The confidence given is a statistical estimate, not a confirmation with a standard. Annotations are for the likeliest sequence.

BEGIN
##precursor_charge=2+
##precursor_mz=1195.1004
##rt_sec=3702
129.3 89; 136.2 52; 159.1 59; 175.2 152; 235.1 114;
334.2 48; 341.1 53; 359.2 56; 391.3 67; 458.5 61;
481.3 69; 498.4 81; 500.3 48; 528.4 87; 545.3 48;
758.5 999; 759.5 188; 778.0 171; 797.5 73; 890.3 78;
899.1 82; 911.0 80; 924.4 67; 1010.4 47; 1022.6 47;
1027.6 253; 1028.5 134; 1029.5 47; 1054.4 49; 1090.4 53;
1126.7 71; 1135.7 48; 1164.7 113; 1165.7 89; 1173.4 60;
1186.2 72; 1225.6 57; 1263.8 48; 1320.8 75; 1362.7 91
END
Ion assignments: 175.2 = y1 +R | 498.4 = y4 +PLL | 758.5 = y6 +PY | 1027.6 = y9 +PGD | 1164.7 = y10 +H | 1263.8 = y11 +V | 1320.8 = y12 +G | 778.0 = y14^2 +PH | 899.1 = y16^2 +LE | 235.1 = b2 +AY | 334.2 = b3 +V | 1126.7 = b11 | 1225.6 = b12 +V | 1362.7 = b13 +H | 481.3 = y4-17 | 1186.2 = precursor-18^2 | 136.2 = imm(Y) | 759.5 = y6 13C | 1028.5 = y9 13C | 1165.7 = y10 13C
Best candidate: AYVSGDLEPHGVHPGDPYPLLR
Estimated confidence: 99%
Chemical formula: C109H161N29O32
Monoisotopic mass: 2388.1862 Da
Error: +0.0 ppm
Explained intensity: 71%
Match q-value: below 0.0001
Species: Mycolicibacterium smegmatis
Order not fixed by the main ion series: A1-Y2, S4-D6, L7-E8, P9-H10, P14-D16, P17-Y18, P19-L21

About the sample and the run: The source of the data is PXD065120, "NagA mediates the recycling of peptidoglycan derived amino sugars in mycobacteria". The sample under study is from Mycolicibacterium smegmatis. Sample conditions: material: whole cells; medium: Middlebrook 7H9; time: mid-exponential phase (OD600 0.8); genotype: wild type. Protease used: trypsin. MS used: Orbitrap Fusion. Fragment tolerance: 0.5 m/z.